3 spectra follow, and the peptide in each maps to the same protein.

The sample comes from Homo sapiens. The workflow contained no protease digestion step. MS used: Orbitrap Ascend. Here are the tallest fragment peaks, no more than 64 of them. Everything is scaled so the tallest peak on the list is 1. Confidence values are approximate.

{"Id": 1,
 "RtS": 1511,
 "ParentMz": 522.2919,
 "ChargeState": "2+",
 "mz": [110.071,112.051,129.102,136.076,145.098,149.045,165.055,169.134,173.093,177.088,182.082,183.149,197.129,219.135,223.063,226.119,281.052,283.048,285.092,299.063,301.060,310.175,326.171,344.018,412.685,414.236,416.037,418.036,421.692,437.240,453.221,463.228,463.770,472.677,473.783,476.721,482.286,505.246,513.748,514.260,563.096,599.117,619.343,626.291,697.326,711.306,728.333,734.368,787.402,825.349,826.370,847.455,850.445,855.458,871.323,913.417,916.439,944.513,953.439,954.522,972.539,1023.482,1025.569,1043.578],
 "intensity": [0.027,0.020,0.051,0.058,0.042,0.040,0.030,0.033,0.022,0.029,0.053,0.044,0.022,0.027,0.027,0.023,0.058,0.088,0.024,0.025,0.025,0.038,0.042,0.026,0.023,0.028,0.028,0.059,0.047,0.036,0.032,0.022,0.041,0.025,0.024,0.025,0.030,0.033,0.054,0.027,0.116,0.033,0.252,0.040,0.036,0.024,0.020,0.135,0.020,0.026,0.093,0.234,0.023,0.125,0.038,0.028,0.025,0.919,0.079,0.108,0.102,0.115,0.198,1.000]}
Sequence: VPLDHRVHA
Posterior probability: 0.98
Next best: none close
Explained peaks: 1043.58 parent, 944.51 y8, 619.34 y5, 847.46 y7, 734.37 y6, 954.52 b8, 326.17 int PLD, 310.18 y5++, 169.13 a2, 482.29 y4, 110.07 Imm-H, 197.13 b2, 463.23 int PLDH

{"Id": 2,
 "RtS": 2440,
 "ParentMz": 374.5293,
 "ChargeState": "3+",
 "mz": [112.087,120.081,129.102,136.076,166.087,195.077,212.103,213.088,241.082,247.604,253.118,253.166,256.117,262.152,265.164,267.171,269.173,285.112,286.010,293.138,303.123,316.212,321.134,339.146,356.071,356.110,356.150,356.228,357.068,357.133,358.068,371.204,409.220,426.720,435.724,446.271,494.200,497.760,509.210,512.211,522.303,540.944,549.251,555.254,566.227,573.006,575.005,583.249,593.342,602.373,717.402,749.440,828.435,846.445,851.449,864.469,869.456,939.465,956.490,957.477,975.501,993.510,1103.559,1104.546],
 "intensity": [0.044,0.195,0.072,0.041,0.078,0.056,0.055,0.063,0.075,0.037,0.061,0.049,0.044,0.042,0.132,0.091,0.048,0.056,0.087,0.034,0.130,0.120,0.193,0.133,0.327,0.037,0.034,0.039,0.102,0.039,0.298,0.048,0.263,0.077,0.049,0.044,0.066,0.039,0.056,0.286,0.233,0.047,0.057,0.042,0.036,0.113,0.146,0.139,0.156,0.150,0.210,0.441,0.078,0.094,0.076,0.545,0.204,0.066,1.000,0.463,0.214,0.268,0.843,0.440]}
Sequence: QEDRALRSF
Posterior probability: 0.99
Next best: none close
Explained peaks: 956.49 b8, 864.47 y7, 749.44 y6, 512.21 b4-NH3, 993.51 y8, 409.22 y3, 522.30 y4, 975.50 y8-H2O, 869.46 b7, 120.08 Imm-F, 593.34 y5, 583.25 b5-NH3, 166.09 y1, 426.72 b7-NH3++, 851.45 b7-H2O, 241.08 b2-NH3, 939.47 b8-NH3, 253.12 y2, 112.09 Imm-R-NH3, 256.12 b4-H2O++, 356.11 b3-NH3

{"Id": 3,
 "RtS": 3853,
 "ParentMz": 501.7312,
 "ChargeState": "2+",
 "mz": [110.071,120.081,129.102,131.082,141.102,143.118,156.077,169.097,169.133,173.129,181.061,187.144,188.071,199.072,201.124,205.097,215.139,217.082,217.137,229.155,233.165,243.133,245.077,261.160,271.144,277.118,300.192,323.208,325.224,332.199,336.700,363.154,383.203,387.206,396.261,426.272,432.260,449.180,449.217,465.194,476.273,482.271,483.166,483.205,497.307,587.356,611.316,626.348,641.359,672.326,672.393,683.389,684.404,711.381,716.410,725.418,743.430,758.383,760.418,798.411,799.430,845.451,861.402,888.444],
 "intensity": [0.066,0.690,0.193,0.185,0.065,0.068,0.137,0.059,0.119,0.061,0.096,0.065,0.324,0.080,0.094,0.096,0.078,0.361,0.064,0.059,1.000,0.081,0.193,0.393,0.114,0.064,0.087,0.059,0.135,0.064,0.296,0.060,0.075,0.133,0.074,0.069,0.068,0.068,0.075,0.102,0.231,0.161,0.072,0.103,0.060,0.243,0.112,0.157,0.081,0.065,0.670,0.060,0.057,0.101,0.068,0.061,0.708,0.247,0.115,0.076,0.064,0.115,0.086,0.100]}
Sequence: DEFEVNIH
Posterior probability: 0.99
Next best: none close
Explained peaks: 120.08 Imm-F, 217.08 a2, 758.38 y6, 245.08 b2, 482.27 y4, 156.08 y1, 611.32 y5, 383.20 y3, 110.07 Imm-H

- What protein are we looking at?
  Vigilin (HDLBP, Q00341).

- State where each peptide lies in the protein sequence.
  DEFEVNIH (1000-1007), QEDRALRSF (1045-1053), VPLDHRVHA (1132-1140).

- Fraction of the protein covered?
  Coverage = 26/1268 residues = 2%.